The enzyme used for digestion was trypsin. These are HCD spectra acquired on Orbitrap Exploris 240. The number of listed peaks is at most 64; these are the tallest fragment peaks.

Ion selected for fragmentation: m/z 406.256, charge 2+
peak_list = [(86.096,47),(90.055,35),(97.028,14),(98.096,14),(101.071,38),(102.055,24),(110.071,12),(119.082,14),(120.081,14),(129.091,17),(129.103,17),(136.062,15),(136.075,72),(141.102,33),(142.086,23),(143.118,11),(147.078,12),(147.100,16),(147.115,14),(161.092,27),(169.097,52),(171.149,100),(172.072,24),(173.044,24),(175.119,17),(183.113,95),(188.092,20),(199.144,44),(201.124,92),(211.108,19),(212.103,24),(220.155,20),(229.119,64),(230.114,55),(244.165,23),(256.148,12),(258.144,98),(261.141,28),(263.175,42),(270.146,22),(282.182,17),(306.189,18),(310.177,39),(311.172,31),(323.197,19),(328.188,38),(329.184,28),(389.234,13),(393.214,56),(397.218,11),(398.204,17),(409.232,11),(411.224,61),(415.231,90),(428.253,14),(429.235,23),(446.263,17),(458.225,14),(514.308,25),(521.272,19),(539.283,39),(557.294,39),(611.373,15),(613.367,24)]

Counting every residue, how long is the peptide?
Residues: 8.

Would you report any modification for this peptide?
No reportable modification.

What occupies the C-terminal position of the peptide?
It is lysine (K).

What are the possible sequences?
VVVVPNGK
Estimated probability: 98%
Runners-up: nothing close

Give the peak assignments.
129.103 (y1-18), 147.115 (y1), 171.149 (a2), 199.144 (b2), 397.218 (y4-18), 398.204 (y4-17), 415.231 (y4), 613.367 (y6)

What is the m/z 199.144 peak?
The signal at m/z 199.144 is annotated b2: the first 2 residues (VV), charge 1+.

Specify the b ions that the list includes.
b2.

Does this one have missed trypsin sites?
No site was missed.